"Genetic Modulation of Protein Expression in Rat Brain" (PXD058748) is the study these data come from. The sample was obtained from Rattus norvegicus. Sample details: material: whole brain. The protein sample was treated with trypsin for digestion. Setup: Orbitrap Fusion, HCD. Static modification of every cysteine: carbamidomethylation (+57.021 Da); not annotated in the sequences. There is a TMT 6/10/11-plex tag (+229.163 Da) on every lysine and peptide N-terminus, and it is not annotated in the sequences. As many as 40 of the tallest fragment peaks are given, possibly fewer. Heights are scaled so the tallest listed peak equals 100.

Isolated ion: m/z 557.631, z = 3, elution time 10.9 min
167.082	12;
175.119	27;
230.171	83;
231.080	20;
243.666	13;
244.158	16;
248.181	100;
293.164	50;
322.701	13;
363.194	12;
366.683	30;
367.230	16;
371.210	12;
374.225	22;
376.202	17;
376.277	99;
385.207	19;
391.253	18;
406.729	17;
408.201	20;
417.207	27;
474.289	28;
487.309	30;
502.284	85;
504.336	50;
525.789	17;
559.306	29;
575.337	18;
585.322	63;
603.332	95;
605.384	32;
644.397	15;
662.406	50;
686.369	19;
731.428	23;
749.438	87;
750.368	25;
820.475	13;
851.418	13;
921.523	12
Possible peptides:
1. GSQTM(+15.99)TASGTQK | 99%
Formula: C62[13C]8H121N17[15N]2O25S | Calculated monoisotopic mass: 1669.8711 Da | Intensity explained: 66% | Backbone bonds with an ion: 10 of 11 | Stretches of unproven order: G1-S2
Assigned peaks: 230.171 tag ion | 244.158 y2-NH3++ | 322.701 y4-H2O++ | 374.225 b2 | 376.277 y1 | 474.289 a3 | 487.309 y2-NH3 | 502.284 b3 | 504.336 y2 | 575.337 a4 | 585.322 b4-H2O | 603.332 b4 | 605.384 y3 | 644.397 y4-H2O | 662.406 y4 | 686.369 b5-CH4SO | 731.428 y5-H2O | 749.438 y5 | 750.368 b5 | 820.475 y6 | 851.418 b6 | 921.523 y7